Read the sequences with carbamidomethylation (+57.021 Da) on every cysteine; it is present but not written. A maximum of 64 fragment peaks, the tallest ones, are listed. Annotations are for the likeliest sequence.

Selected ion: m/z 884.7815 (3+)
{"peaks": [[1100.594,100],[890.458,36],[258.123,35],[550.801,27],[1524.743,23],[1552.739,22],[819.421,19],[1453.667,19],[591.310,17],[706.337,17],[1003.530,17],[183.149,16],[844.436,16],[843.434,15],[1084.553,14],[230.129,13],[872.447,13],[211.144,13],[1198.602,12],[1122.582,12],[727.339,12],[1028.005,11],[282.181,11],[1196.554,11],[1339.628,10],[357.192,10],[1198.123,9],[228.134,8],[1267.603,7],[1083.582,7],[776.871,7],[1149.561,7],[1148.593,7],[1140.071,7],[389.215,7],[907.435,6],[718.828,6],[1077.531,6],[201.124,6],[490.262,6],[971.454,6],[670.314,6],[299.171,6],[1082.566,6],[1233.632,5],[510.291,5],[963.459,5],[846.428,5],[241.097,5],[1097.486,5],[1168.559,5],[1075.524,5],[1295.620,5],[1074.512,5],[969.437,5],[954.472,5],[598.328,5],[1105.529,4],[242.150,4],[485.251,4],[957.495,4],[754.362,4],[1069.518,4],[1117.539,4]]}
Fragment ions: 183.149 -> int(PL-CO); 211.144 -> int(PL); 228.134 -> int(VQ); 230.129 -> a2+; 242.150 -> int(QL); 258.123 -> b2+; 282.181 -> int(PLA); 299.171 -> int(AVQ); 357.192 -> b3+; 389.215 -> y3+; 485.251 -> b4+; 490.262 -> y4+; 510.291 -> int(PLALD); 550.801 -> y10++; 591.310 -> y5+; 706.337 -> y6+; 819.421 -> y7+; 872.447 -> y8-H2O+; 890.458 -> y8+; 907.435 -> y16++; 971.454 -> y17++; 1028.005 -> y18++; 1077.531 -> b9+; 1084.553 -> y19++; 1100.594 -> y10+; 1140.071 -> y20-NH3++; 1233.632 -> y22++; 1339.628 -> b11+; 1453.667 -> b12+; 1524.743 -> a13+; 1552.739 -> b13+
First choice: WAVQLLQSEFDNVPLALDTTNQK, carrying a sodium ion in place of a proton (+21.982 Da) at an undetermined site
Probability correct: 90%
Lower-ranked matches: nothing close
Neutral mass: 2651.323 Da

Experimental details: The digestion used trypsin.